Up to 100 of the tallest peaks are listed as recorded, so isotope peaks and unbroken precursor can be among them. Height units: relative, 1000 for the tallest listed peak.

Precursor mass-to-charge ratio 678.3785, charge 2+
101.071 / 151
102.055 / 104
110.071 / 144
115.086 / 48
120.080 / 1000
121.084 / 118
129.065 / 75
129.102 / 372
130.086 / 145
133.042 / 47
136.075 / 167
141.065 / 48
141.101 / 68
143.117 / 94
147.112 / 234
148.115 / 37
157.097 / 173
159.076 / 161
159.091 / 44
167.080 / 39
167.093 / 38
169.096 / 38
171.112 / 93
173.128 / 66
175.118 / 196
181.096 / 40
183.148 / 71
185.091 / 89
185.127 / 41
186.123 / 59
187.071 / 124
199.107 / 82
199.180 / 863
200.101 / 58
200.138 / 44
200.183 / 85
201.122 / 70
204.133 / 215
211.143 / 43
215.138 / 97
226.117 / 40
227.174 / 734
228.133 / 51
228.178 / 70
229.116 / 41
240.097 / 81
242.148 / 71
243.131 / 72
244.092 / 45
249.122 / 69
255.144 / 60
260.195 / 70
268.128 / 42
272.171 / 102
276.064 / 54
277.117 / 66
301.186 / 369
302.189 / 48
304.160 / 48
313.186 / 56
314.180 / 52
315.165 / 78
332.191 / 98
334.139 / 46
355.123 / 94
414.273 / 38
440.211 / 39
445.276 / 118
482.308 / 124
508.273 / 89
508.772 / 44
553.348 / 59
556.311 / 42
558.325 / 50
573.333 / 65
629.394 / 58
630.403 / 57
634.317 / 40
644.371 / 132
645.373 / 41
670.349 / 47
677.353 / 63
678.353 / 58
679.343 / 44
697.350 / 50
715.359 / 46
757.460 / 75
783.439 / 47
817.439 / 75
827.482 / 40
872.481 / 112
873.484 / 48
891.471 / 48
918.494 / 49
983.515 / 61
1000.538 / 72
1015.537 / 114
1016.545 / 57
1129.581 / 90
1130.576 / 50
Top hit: ILEQDLAQLQGK (0.99)
Calculated monoisotopic mass: 1354.7456 Da; Bonds covered: 10 of 11; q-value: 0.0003
What each peak is: 147.112 [y1] | 204.133 [y2] | 332.191 [y3] | 445.276 [y4] | 573.333 [y5] | 644.371 [y6] | 757.460 [y7] | 872.481 [y8] | 1000.538 [y9] | 1129.581 [y10] | 227.174 [b2] | 129.102 [y1-H2O] | 130.086 [y1-NH3] | 186.123 [y2-H2O] | 314.180 [y3-H2O] | 315.165 [y3-NH3] | 556.311 [y5-NH3] | 983.515 [y9-NH3] | 199.180 [a2] | 313.186 [LAQ internal] | 101.071 [imm Q] | 102.055 [imm E] | 148.115 [y1 13C] | 200.183 [a2 13C] | 228.178 [b2 13C] | 645.373 [y6 13C] | 873.484 [y8 13C] | 1130.576 [y10 13C]

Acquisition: Proteins were cut into peptides with trypsin. The spectra come from Q Exactive HF, and fragmentation was by HCD.